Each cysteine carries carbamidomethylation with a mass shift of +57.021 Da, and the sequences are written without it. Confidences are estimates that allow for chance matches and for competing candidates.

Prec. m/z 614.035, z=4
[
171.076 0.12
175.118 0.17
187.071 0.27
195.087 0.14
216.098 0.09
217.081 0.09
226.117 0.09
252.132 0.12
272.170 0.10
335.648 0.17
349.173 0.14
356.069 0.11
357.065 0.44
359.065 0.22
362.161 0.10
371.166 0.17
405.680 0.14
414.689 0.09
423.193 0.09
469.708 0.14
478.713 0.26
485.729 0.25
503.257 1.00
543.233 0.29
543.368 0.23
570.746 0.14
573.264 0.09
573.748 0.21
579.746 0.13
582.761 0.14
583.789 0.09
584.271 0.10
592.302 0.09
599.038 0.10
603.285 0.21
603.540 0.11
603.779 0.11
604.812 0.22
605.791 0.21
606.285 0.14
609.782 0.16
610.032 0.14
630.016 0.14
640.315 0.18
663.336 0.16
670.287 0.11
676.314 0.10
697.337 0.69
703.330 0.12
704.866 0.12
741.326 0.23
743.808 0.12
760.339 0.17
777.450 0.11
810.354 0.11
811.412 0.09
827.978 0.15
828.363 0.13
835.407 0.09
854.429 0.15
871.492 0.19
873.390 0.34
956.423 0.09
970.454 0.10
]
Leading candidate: DSSRHSASQEGQDTIR(cit)GHPGSSR
P(correct): 90%
Next best: none close
PTMs: citrullination on R16 | Intensity explained: 53% | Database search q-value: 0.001 | Protein: Filaggrin (FLG, P20930) | Neutral mass: 2452.111 Da | Residues whose order the peaks leave open: D1-H5, G11-Q12, D13-T14, P19-S22
Annotation:
[
171.076 0.12 (unassigned)
175.118 0.17 (y(1))
187.071 0.27 (int EG)
195.087 0.14 (b(5)^3)
216.098 0.09 (int SQ)
217.081 0.09 (int DT)
226.117 0.09 (unassigned)
252.132 0.12 (y(5)^2)
272.170 0.10 (unassigned)
335.648 0.17 (b(6)^2)
349.173 0.14 (y(7)^2)
356.069 0.11 (unassigned)
357.065 0.44 (unassigned)
359.065 0.22 (unassigned)
362.161 0.10 (b(7)-H2O^2)
371.166 0.17 (b(7)^2)
405.680 0.14 (b(8)-H2O^2)
414.689 0.09 (b(8)^2)
423.193 0.09 (unassigned)
469.708 0.14 (b(9)-H2O^2)
478.713 0.26 (b(9)^2)
485.729 0.25 (unassigned)
503.257 1.00 (y(5))
543.233 0.29 (b(10)^2)
543.368 0.23 (unassigned)
570.746 0.14 (unassigned)
573.264 0.09 (unassigned)
573.748 0.21 (unassigned)
579.746 0.13 (unassigned)
582.761 0.14 (unassigned)
583.789 0.09 (y(11)-NH3^2)
584.271 0.10 (unassigned)
592.302 0.09 (y(11)^2)
599.038 0.10 (unassigned)
603.285 0.21 (unassigned)
603.540 0.11 (unassigned)
603.779 0.11 (unassigned)
604.812 0.22 (unassigned)
605.791 0.21 (unassigned)
606.285 0.14 (unassigned)
609.782 0.16 (precursor-NH3^4)
610.032 0.14 (precursor-NH3^4 isotope)
630.016 0.14 (unassigned)
640.315 0.18 (y(6))
663.336 0.16 (unassigned)
670.287 0.11 (b(6))
676.314 0.10 (y(13)-NH3^2)
697.337 0.69 (y(7))
703.330 0.12 (unassigned)
704.866 0.12 (unassigned)
741.326 0.23 (b(7))
743.808 0.12 (b(14)^2)
760.339 0.17 (b(22)^3)
777.450 0.11 (unassigned)
810.354 0.11 (b(8)-H2O)
811.412 0.09 (unassigned)
827.978 0.15 (unassigned)
828.363 0.13 (b(8))
835.407 0.09 (unassigned)
854.429 0.15 (y(8))
871.492 0.19 (unassigned)
873.390 0.34 (unassigned)
956.423 0.09 (b(9))
970.454 0.10 (unassigned)
]

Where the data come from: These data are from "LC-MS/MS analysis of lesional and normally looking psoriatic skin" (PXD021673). In terms of species, the sample is from Homo sapiens. Recorded for this sample: material: healthy skin; clinical group: healthy volunteer. The enzyme used for digestion was trypsin. Spectra were recorded on Q Exactive using HCD fragmentation.